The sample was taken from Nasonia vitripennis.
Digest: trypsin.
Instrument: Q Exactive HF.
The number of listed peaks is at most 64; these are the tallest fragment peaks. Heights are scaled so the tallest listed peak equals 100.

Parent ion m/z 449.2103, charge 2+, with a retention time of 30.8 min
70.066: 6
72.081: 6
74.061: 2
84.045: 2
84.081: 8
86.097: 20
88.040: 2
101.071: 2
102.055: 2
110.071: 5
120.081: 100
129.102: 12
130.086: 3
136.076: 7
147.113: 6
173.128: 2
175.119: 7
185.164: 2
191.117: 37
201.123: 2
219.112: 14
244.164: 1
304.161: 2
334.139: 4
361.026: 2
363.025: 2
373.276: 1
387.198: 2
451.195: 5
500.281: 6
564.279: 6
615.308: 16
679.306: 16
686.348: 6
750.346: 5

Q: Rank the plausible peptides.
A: FADLM[Oxidation]ER
Estimated probability: 99%

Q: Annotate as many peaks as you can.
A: 120.081 is immonium F, 191.117 is a2, 86.097 is immonium L/I, 615.308 is y5-CH4SO, 679.306 is y5, 219.112 is b2, 175.119 is y1, 564.279 is y4, 500.281 is y4-CH4SO, 686.348 is y6-CH4SO, 750.346 is y6, 451.195 is y3, 334.139 is b3, 84.045 is immonium E-H2O, 387.198 is y3-CH4SO, 102.055 is immonium E, 304.161 is y2, 88.040 is immonium D